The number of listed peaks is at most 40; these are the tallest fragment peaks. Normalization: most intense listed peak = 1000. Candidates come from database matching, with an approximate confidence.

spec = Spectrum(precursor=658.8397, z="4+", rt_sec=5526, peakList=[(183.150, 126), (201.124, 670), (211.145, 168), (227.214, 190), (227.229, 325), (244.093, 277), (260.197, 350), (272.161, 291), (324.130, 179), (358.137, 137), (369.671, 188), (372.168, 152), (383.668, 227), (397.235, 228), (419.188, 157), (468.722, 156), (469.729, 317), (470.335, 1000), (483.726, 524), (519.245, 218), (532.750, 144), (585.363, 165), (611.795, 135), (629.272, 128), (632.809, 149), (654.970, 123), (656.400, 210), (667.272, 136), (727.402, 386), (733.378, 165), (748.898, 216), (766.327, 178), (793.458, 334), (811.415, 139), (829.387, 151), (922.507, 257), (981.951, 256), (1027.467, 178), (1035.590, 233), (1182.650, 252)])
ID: TVAYHEAGHAVAGWFLEHADPLLK - 0.99
Chemical formula: C123H178N32O33
Mass error: +2.4 ppm
Matched intensity: 63%
Backbone bonds with an ion: 16 of 23
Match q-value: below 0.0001
Protein: AFG3-like AAA ATPase 2 (afg3l2, A9JRG9)
Location: 565-588
Organism: Danio rerio
Neutral mass: 2631.330 Da
Stretches of unproven order: T1-V2, H5-G8, A12-G13, P21-L22, L23-K24
Marked peaks:
int PL-CO	183.150
b(2)	201.124
int PL	211.145
y(2)	260.197
b(3)	272.161
int HAD	324.130
int AYH	372.168
y(7)++	397.235
y(4)	470.335
b(9)++	483.726
b(10)++	519.245
y(5)	585.363
b(13)++	632.809
y(6)	656.400
y(20)+++	733.378
y(13)++	748.898
y(7)	793.458
y(22)+++	811.415
b(8)	829.387
y(8)	922.507
y(9)	1035.590
y(10)	1182.650

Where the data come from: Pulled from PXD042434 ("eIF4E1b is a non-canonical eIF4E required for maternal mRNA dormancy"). The sample analysed here came from Danio rerio. The digest was prepared with trypsin. Ions fragmented via HCD.